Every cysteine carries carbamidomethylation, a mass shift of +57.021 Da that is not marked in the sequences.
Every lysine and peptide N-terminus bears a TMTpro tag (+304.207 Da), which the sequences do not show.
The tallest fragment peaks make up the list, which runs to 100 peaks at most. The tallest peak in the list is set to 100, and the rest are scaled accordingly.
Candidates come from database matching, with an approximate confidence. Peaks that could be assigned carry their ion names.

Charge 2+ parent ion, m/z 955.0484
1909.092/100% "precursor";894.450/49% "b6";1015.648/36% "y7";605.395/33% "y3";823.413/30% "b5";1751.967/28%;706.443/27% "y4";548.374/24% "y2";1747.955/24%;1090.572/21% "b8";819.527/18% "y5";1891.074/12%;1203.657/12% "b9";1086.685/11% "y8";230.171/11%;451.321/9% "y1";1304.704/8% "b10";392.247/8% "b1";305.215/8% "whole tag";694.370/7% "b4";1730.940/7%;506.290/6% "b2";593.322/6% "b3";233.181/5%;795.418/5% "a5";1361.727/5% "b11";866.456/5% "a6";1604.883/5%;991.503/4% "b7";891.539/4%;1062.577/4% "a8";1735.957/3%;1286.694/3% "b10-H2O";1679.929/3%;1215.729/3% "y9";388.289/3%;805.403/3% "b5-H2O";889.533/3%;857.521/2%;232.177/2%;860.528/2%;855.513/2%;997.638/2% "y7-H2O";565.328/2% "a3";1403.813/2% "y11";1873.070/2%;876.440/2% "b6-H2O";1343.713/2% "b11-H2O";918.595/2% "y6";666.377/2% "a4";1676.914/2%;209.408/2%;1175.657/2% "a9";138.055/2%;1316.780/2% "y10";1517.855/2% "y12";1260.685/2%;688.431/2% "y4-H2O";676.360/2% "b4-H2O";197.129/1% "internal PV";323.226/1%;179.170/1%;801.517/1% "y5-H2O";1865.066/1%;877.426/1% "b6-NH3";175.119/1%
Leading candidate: SNSTEAPVLTGPK - almost certain
Mods: only the fixed ones; Calculated mass: 1908.0813 Da; Precursor error: +0.5 ppm; Bond coverage: 12 of 12; Protein: MYND-type domain-containing protein (MSS51, A0A9F2WF08); Location: 17-29; Residues the ladder does not order: none

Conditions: The origin of the sample is Python bivittatus. Recorded for this sample: material: heart ventricle tissue; mixed: pooled feeding timepoints (TMT multiplex). The sample was digested using trypsin. Measured on Q Exactive HF-X. Fragment m/z values are singly charged equivalents where a charge could be assigned, and as recorded otherwise.